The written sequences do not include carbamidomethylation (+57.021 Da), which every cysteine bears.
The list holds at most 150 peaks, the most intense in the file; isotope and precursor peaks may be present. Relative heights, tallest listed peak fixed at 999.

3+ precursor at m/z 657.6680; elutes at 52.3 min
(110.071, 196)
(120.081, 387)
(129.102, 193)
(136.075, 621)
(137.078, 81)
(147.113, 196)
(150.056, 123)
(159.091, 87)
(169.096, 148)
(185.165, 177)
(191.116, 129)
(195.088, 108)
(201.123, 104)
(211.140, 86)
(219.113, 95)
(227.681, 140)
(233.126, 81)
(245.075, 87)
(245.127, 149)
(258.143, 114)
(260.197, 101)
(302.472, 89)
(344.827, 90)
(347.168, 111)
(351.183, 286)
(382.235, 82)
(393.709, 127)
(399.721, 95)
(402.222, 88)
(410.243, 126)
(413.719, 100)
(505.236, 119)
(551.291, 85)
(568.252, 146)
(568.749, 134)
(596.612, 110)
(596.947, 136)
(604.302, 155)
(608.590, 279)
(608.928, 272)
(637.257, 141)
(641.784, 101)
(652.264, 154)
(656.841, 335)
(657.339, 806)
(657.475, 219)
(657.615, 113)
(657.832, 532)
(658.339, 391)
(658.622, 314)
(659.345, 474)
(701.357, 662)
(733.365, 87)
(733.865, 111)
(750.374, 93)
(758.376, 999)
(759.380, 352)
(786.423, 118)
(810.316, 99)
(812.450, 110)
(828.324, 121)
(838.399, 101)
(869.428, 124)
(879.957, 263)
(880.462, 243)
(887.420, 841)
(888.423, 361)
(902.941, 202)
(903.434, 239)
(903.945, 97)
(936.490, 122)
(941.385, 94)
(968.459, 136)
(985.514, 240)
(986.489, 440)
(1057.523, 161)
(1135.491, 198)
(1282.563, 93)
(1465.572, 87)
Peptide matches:
1. AFQGTPLAQAVEGPSENVR, near certain, 99%
Molecular formula: C85H135N25O29; Error: -1.8 ppm; Backbone bonds with an ion: 10 of 18; From protein: Cytochrome b-c1 complex subunit 1, mitochondrial (UQCRC1, P31930); Position in protein: 191-209; Species: Homo sapiens; Neutral mass: 1969.982 Da; Specificity: one end was not made by the enzyme; Order taken from the database: A1-F2, G4-T5, P6-A8, S15-R19
Peaks accounted for: y5 604.302, y6 701.357, y6^2 351.183, y7 758.376, y8 887.420, y9 986.489, y10 1057.523, b2 219.113, b3 347.168, b5 505.236, b8 786.423, b10 985.514, a2 191.116, imm. F 120.081, y7+i 759.380, y8+i 888.423

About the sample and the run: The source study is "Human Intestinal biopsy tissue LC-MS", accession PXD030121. Sample: Homo sapiens. Protease used: trypsin. Data were collected with HCD fragmentation on Orbitrap Exploris 480.